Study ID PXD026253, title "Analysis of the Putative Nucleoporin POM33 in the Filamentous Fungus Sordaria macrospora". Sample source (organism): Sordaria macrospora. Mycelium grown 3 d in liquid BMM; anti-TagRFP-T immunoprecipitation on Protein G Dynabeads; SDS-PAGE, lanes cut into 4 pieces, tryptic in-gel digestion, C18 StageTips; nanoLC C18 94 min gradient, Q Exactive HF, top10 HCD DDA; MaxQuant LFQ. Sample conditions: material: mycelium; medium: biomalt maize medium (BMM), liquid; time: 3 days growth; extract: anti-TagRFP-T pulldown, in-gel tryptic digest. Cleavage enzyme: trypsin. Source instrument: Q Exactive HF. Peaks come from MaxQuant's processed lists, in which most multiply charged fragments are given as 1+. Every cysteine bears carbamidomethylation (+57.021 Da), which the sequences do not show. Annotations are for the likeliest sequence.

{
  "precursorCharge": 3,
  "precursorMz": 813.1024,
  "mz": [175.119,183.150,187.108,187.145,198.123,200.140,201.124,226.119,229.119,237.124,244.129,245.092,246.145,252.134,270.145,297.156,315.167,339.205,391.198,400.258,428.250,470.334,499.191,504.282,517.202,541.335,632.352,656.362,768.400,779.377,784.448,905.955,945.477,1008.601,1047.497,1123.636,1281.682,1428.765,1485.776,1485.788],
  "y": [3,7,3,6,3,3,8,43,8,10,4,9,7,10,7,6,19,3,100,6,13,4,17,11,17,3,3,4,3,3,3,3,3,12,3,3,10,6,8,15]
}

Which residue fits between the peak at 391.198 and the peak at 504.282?
Measured gap 113.084 versus residue mass 113.084: a match to leucine or isoleucine (L/I).

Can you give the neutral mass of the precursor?
From (m/z − 1.00728) × 3 we get 2436.285 Da.

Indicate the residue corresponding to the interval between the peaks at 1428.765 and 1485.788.
Between the peaks lies a gap of 57.023, matching glycine (G), for which the residue mass is 57.021.

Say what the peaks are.
187.108 VS internal; 201.124 b2; 226.119 PGA internal; 229.119 LD internal; 237.124 y2; 244.129 DK internal; 297.156 b3-H2O; 315.167 b3; 339.205 LPGA internal; 391.198 y4; 400.258 a4; 428.250 b4; 504.282 y5; 541.335 b5; 632.352 b12-H2O(2+); 656.362 b6; 1123.636 b10; 1428.765 b13; 1485.788 b14

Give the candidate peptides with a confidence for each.
ISNILDKPLESAFGYVSVLPGAF (high, 99%)

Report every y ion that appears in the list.
y2, y4 and y5.